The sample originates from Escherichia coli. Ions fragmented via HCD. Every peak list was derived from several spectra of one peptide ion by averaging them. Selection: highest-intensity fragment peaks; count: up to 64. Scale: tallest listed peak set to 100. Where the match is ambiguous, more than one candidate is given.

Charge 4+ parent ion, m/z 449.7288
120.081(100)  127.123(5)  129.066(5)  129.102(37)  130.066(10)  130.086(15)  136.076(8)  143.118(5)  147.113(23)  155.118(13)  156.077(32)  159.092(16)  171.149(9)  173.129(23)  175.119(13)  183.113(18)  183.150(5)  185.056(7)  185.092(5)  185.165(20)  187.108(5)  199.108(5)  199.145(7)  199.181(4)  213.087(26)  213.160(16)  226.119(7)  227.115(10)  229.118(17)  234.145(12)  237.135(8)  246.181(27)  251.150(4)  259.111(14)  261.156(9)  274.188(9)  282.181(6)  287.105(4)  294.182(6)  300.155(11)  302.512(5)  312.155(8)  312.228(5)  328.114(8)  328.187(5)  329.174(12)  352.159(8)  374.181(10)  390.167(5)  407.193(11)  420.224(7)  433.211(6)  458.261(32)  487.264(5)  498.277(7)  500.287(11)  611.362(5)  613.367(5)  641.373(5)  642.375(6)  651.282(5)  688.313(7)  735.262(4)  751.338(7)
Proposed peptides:
1) GASPLSAGDVTNDLSHVR (confidence 90%)
Molecular formula: C74H122N24O28
Theoretical neutral mass: 1794.8860 Da
Backbone bonds with an ion: 5 of 17
Protein match: PTS system mannitol-specific EIICBA component (mtlA, P00550)
Organism: Escherichia coli
Stretches of unproven order: G1-A2, S3-D13, S15-H16
Annotated peaks: 175.119: y1 | 274.188: y2 | 498.277: y4 | 611.362: y5 | 129.066: b2